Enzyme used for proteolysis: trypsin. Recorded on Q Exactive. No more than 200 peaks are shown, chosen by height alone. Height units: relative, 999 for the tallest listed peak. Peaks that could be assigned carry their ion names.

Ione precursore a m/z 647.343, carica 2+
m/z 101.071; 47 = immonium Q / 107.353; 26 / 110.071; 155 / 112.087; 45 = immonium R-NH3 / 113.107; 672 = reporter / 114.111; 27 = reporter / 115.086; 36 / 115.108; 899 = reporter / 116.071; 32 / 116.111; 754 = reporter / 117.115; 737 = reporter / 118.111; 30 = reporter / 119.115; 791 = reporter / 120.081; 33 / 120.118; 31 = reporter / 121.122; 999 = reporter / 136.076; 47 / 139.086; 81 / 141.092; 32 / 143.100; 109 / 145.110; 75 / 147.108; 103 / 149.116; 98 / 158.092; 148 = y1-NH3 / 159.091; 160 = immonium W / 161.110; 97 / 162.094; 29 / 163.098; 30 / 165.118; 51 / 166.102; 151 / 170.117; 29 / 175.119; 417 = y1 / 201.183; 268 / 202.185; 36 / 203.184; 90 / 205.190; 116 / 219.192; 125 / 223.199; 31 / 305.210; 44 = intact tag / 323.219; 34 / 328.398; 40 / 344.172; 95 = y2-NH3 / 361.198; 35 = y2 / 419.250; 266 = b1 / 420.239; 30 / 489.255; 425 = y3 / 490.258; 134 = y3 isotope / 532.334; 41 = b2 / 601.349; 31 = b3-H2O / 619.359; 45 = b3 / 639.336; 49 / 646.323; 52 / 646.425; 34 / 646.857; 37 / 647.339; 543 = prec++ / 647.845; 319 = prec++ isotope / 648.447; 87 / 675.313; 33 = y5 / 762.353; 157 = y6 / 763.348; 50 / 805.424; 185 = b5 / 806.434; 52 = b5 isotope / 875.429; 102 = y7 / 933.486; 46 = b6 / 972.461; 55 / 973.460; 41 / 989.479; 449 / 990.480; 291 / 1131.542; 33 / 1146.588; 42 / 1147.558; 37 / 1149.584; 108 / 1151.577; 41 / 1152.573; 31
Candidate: (itraq8)-NLSADQWR
Certainty: high, 99%
Formula: C49[13C]7H88N17[15N]O17; Monoisotopic mass: 1292.6780 Da; Matched intensity: 71%; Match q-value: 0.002